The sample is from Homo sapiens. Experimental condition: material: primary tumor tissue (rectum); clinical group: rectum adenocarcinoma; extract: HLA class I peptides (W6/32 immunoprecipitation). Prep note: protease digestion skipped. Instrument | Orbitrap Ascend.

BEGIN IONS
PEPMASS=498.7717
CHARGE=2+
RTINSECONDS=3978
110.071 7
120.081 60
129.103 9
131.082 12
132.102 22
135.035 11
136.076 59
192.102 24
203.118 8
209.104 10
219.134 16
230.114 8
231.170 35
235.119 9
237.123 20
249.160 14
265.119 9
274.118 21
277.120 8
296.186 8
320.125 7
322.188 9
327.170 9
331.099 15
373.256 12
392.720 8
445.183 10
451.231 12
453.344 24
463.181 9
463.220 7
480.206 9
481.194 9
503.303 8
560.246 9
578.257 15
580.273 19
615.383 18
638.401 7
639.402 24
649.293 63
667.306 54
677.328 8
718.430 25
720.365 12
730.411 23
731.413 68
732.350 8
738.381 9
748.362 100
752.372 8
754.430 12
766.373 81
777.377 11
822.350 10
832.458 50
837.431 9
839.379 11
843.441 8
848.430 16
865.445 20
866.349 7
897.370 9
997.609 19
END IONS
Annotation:
110.071: Imm-H
132.102: y1
209.104: b2
231.170: y2
322.188: b3
451.231: b4
580.273: b5
649.293: b6-H2O
667.306: b6
738.381: a7
748.362: b7-H2O
766.373: b7
865.445: b8
Ranked matches: {"HAIEESVVL": "99%"}
Formula: C44H73N11O15 | Error: +0.1 ppm | Share of listed intensity explained: 35% | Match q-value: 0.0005 | From protein: Eukaryotic translation initiation factor 3 subunit H (EIF3H, O15372) | Neutral mass: 995.529 Da